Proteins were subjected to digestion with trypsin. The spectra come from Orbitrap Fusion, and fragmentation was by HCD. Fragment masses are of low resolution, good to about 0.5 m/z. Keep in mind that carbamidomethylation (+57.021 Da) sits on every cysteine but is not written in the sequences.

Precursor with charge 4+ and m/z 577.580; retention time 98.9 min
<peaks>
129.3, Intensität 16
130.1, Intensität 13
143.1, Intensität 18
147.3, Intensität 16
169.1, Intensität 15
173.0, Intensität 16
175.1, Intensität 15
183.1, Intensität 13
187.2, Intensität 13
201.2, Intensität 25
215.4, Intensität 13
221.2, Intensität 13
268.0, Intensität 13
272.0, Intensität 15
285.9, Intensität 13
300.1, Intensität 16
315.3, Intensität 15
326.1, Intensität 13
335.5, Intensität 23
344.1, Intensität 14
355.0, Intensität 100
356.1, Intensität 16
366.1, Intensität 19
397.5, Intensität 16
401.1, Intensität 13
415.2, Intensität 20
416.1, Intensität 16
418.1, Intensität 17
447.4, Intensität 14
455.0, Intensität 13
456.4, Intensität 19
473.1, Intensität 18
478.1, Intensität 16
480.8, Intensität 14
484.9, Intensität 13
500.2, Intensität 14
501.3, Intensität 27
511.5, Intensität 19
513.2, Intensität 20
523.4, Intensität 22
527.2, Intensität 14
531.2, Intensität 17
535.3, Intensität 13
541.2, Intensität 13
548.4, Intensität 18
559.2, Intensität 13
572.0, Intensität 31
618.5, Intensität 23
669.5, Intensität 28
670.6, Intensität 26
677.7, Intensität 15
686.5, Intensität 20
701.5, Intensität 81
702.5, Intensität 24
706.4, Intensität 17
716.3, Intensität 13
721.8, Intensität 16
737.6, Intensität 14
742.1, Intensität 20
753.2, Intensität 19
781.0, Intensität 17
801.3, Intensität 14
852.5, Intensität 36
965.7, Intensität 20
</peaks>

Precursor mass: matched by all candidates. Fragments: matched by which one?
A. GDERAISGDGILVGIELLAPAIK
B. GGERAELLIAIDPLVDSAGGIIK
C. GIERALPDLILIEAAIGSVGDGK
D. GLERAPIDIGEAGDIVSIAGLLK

D, namely GLERAPIDIGEAGDIVSIAGLLK.

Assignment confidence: high, 99%
Peaks accounted for: y7 = 701.5 | b8 = 852.5 | y5 = 501.3 | y7 isotope = 702.5 | b9 = 965.7 | b4 = 456.4 | a2 = 143.1 | b3 = 300.1 | y1 = 147.3 | b7 = 737.6